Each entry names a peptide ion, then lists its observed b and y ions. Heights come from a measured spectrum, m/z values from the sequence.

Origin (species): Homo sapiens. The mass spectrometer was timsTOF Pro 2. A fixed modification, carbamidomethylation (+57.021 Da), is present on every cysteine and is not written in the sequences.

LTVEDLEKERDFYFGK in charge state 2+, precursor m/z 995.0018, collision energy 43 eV
    351.2027 [68] [y3]
    514.2660 [61] [y4]
    558.2770 [76] [b5]
    661.3344 [100] [y5]
    800.4036 [81] [b7]
    928.4986 [61] [b8]
    932.4625 [81] [y7]
    1057.5411 [57] [b9]
    1061.5051 [25] [y8]
    1189.6000 [30] [y9]
    1328.6692 [42] [b11]
    1675.7963 [35] [y13]

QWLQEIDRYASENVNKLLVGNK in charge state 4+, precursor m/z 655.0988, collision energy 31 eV
    315.1452 [18] [b2]
    318.1772 [55] [y3]
    428.2292 [27] [b3]
    443.2794 [81] [y8²⁺]
    492.8137 [42] [y9²⁺]
    530.3297 [70] [y5]
    549.8351 [50] [y10²⁺]
    556.2878 [78] [b4]
    616.8066 [59] [b9²⁺]
    643.4138 [39] [y6]
    657.8724 [100] [y12²⁺]
    693.3910 [64] [y13²⁺]
    771.5087 [55] [y7]
    852.9732 [51] [y15²⁺]
    866.9181 [56] [b14²⁺]
    885.5516 [43] [y8]
    967.0287 [54] [y17²⁺]
    1031.5500 [51] [y18²⁺]
    1095.5793 [39] [y19²⁺]
    1232.6058 [13] [b9]

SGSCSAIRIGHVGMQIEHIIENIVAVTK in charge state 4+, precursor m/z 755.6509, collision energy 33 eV
    248.1605 [68] [y2]
    347.2289 [25] [y3]
    392.1234 [42] [b4]
    410.1925 [100] [b8²⁺]
    418.2660 [47] [y4]
    466.7346 [39] [b9²⁺]
    479.1555 [25] [b5]
    495.2453 [58] [b10²⁺]
    517.3344 [66] [y5]
    550.1926 [48] [b6]
    563.7747 [51] [b11²⁺]
    613.3090 [58] [b12²⁺]
    618.8691 [60] [y11²⁺]
    630.4185 [27] [y6]
    683.3904 [53] [y12²⁺]
    707.3399 [39] [b14²⁺]
    739.9325 [67] [y13²⁺]
    744.4614 [30] [y7]
    803.9618 [46] [y14²⁺]
    819.3777 [29] [b8]
    827.9113 [50] [b16²⁺]
    869.4820 [34] [y15²⁺]
    873.5040 [58] [y8]
    892.4326 [58] [b17²⁺]
    897.9927 [55] [y16²⁺]
    932.4619 [5] [b9]
    947.5270 [40] [y17²⁺]
    960.9620 [44] [b18²⁺]
    986.5881 [46] [y9]
    989.4833 [27] [b10]
    1017.5040 [56] [b19²⁺]
    1044.5671 [28] [y19²⁺]
    1099.6721 [41] [y10]
    1195.5889 [32] [b22²⁺]
    1236.7311 [33] [y11]
    1252.1309 [34] [b23²⁺]
    1301.6650 [43] [b24²⁺]

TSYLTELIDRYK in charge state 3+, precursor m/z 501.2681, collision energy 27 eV
    310.1761 [69] [y2]
    404.2398 [69] [y6²⁺]
    466.2773 [44] [y3]
    519.2849 [49] [y8²⁺]
    575.8270 [82] [y9²⁺]
    581.3042 [79] [y4]
    657.3586 [64] [y10²⁺]
    694.3882 [100] [y5]
    807.4723 [36] [y6]
    936.5149 [30] [y7]
    1037.5626 [31] [y8]

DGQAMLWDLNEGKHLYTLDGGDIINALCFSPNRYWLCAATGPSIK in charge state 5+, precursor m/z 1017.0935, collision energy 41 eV
    452.7315 [100] [y9²⁺]
    501.3031 [44] [y5]
    509.2735 [83] [y10²⁺]
    602.3508 [37] [y6]
    616.2759 [18] [b6]
    673.3879 [72] [y7]
    744.4250 [69] [y8]
    802.3552 [58] [b7]
    867.4432 [55] [y15²⁺]
    904.4557 [69] [y9]
    910.9592 [87] [y16²⁺]
    917.3822 [15] [b8]
    984.4935 [59] [y17²⁺]
    1017.5397 [79] [y10]
    1064.5088 [93] [y18²⁺]
    1121.0508 [79] [y19²⁺]
    1156.5693 [67] [y20²⁺]
    1213.5908 [69] [y21²⁺]
    1215.5552 [55] [b22²⁺]
    1272.0972 [51] [b23²⁺]
    1328.6393 [96] [b24²⁺]
    1477.7213 [67] [b27²⁺]

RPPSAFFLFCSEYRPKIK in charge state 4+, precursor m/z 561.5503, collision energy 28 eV
    328.6794 [3] [b6²⁺]
    402.2136 [26] [b7²⁺]
    438.2459 [18] [b4]
    467.2794 [21] [y7²⁺]
    485.3446 [11] [y4]
    509.2831 [44] [b5]
    510.7955 [25] [y8²⁺]
    590.8108 [64] [y9²⁺]
    641.4457 [12] [y5]
    656.3515 [100] [b6]
    664.3450 [84] [y10²⁺]
    720.8870 [77] [y11²⁺]
    794.4213 [45] [y12²⁺]
    803.4199 [38] [b7]
    804.5090 [27] [y6]
    867.9554 [30] [y13²⁺]
    903.4740 [13] [y14²⁺]
    916.5040 [16] [b8]
    1020.5837 [11] [y8]
    1063.5724 [5] [b9]
    1180.6143 [8] [y9]
    1327.6827 [7] [y10]

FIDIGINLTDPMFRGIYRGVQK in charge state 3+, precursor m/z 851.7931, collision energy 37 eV
    376.1867 [76] [b3]
    431.2613 [60] [y4]
    489.2708 [74] [b4]
    546.2922 [78] [b5]
    659.3763 [42] [b6]
    726.4006 [49] [y12²⁺]
    834.4379 [86] [y14²⁺]
    886.5033 [30] [b8]
    890.9800 [43] [y15²⁺]
    948.0015 [68] [y16²⁺]
    987.5510 [39] [b9]
    1004.5435 [100] [y17²⁺]
    1033.0542 [86] [y18²⁺]
    1089.5962 [76] [y19²⁺]
    1090.5697 [60] [b19²⁺]
    1102.5779 [26] [b10]
    1140.1039 [50] [b20²⁺]
    1147.1097 [49] [y20²⁺]

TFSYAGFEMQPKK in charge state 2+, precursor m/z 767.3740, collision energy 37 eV
    249.1234 [56] [b2]
    336.1554 [93] [b3]
    372.2605 [86] [y3]
    499.2187 [100] [b4]
    500.3191 [72] [y4]
    570.2559 [90] [b5]
    627.2773 [59] [b6]
    631.3596 [93] [y5]
    760.4022 [82] [y6]
    774.3457 [69] [b7]
    907.4706 [61] [y7]
    964.4921 [70] [y8]
    1035.5292 [78] [y9]
    1162.4874 [81] [b10]
    1198.5925 [59] [y10]
    1285.6245 [63] [y11]

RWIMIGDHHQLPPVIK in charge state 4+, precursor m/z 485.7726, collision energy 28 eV
    260.1969 [33] [y2]
    343.1877 [26] [b2]
    436.7260 [63] [b7²⁺]
    456.2718 [100] [b3]
    456.3181 [15] [y4]
    553.3708 [37] [y5]
    573.7849 [56] [b9²⁺]
    587.3123 [45] [b4]
    620.8435 [47] [y11²⁺]
    637.8142 [54] [b10²⁺]
    666.4549 [15] [y6]
    794.5134 [35] [y7]
    872.4447 [29] [b7]
    1009.5037 [28] [b8]
    1183.6582 [24] [y10]

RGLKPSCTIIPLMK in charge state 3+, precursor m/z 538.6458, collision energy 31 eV
    320.2005 [36] [b6²⁺]
    327.2139 [26] [b3]
    391.2374 [31] [y3]
    408.2566 [37] [y7²⁺]
    450.7396 [40] [b8²⁺]
    455.3089 [29] [b4]
    488.2719 [56] [y8²⁺]
    488.2901 [54] [y4]
    507.2817 [100] [b9²⁺]
    552.3616 [20] [b5]
    563.8237 [59] [b10²⁺]
    601.3742 [18] [y5]
    612.3501 [38] [b11²⁺]
    639.3937 [23] [b6]
    668.8921 [20] [b12²⁺]
    714.4583 [33] [y6]
    799.4243 [30] [b7]
    815.5059 [23] [y7]
    900.4720 [23] [b8]
    975.5366 [17] [y8]
    1013.5561 [18] [b9]
    1062.5686 [21] [y9]
    1126.6401 [28] [b10]

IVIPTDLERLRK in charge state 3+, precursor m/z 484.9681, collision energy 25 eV
    515.8038 [57] [y8²⁺]
    564.3302 [64] [y9²⁺]
    620.8723 [100] [y10²⁺]
    670.4064 [52] [y11²⁺]
    814.5258 [4] [y6]

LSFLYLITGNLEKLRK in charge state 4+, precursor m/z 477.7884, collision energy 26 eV
    529.8195 [100] [y9²⁺]
    586.3615 [65] [y10²⁺]
    624.3392 [60] [b5]
    673.4355 [55] [y5]
    1058.6317 [58] [y9]